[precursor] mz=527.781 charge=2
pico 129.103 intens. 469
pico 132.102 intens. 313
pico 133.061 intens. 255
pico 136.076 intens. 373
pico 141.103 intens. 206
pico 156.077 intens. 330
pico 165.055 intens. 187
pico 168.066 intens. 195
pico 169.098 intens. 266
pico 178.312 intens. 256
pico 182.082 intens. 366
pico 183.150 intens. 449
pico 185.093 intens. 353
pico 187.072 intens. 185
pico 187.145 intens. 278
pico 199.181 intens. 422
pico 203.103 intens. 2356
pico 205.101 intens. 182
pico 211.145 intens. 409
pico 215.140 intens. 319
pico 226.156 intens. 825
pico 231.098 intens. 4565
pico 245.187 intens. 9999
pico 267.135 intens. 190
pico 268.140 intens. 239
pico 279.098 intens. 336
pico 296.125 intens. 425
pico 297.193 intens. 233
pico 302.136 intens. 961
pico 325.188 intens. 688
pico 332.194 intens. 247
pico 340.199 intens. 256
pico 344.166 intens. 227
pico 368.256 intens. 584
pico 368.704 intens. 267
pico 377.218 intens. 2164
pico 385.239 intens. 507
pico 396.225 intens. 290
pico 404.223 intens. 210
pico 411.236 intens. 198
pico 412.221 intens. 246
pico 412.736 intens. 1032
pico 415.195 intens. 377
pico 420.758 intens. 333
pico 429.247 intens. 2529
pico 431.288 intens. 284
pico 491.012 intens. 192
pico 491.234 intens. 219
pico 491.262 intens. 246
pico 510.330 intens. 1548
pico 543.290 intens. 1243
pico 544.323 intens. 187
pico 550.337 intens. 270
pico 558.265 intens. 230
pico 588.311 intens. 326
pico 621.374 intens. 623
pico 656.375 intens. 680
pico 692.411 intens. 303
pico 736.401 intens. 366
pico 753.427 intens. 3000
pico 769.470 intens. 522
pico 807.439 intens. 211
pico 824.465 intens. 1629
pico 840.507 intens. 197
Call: TEAPLNPKAN
Confidence in the match: 99%
Mods: none | Elemental formula: C45H75N13O16 | Matched intensity: 56% | Backbone bonds with an ion: 7 of 9 | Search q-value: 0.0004 | Precursor neutral mass: 1053.547 Da | Order not fixed by the main ion series: T1-E2, K8-A9
Annotated peaks: 133.061 [y1]; 141.103 [AP-CO internal]; 169.098 [AP internal]; 183.150 [PL-CO internal]; 187.072 [y2-NH3]; 203.103 [a2]; 211.145 [PL internal]; 226.156 [PK internal]; 231.098 [b2]; 297.193 [PKA internal]; 302.136 [b3]; 325.188 [PLN internal]; 332.194 [y3]; 340.199 [NPK internal]; 368.704 [y7-NH3^2+]; 377.218 [y7^2+]; 396.225 [APLN internal]; 404.223 [y8-NH3^2+]; 411.236 [y4-H2O]; 412.221 [y4-NH3]; 412.736 [y8^2+]; 429.247 [y4]; 543.290 [y5]; 550.337 [PLNPK internal]; 621.374 [PLNPKA internal]; 656.375 [y6]; 736.401 [y7-NH3]; 753.427 [y7]; 807.439 [y8-NH3]; 824.465 [y8]

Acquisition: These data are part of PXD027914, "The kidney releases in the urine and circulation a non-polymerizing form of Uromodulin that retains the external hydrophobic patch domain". The sample was taken from Homo sapiens. Recorded for this sample: method: Orbitrap Fusion Lumos, chymotrypsin digest, EThcD. The protease here was chymotrypsin. Frag. method: HCD.